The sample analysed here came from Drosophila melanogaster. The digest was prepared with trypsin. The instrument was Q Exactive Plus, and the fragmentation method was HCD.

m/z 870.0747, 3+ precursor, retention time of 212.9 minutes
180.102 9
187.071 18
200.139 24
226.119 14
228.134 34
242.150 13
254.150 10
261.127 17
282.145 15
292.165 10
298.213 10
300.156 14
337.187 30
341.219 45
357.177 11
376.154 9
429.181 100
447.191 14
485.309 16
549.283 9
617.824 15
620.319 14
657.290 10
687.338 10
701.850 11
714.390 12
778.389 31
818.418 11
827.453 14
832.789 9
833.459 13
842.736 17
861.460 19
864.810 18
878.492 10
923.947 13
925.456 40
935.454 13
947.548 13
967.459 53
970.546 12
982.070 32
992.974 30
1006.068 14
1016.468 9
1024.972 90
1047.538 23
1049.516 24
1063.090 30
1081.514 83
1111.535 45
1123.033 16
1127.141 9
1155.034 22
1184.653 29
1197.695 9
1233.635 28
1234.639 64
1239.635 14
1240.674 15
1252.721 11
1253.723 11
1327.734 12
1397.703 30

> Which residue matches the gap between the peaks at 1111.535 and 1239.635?
It works out to 128.100, which fits lysine (K) (residue mass 128.095).

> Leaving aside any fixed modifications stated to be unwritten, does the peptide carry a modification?
Yes, oxidation on M4 and oxidation on M20.

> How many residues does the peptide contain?
Peptide length = 21 residues.

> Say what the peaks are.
{"b2": 187.071, "int(QV-CO)": 200.139, "int(QV)": 228.134, "int(LM[Oxidation])": 261.127, "b3-H2O": 282.145, "int(YK)": 292.165, "b3": 300.156, "int(M[Oxidation]LD)": 376.154, "b4-H2O": 429.181, "b4": 447.191, "y4": 549.283, "y9²⁺": 620.319, "b6-H2O": 657.290, "y10²⁺": 701.850, "y6-CH4SO": 714.390, "y6": 778.389, "y7-CH4SO": 861.460, "y14²⁺": 923.947, "y7": 925.456, "y15-CH4SO²⁺": 935.454, "y15²⁺": 967.459, "y16-CH4SO²⁺": 992.974, "y16-NH3²⁺": 1016.468, "y16²⁺": 1024.972, "y8-CH4SO": 1047.538, "y17-CH4SO²⁺": 1049.516, "y17²⁺": 1081.514, "y8": 1111.535, "y18-CH4SO²⁺": 1123.033, "y18²⁺": 1155.034, "y9": 1239.635}

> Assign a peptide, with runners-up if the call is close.
1) EGLM[Oxidation]LDSSDELYKWFTQQVM[Oxidation]R - 99%

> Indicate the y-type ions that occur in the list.
y4, y6, y7, y8, y9, y10, y14, y15, y16, y17 and y18.

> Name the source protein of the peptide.
Dynein heavy chain, cytoplasmic (Dhc64C, P37276), residues 3025 to 3045.

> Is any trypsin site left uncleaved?
Number missed: 1, directly after K13.

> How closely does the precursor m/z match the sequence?
The computed m/z is 870.0735; the error is therefore +1.4 ppm.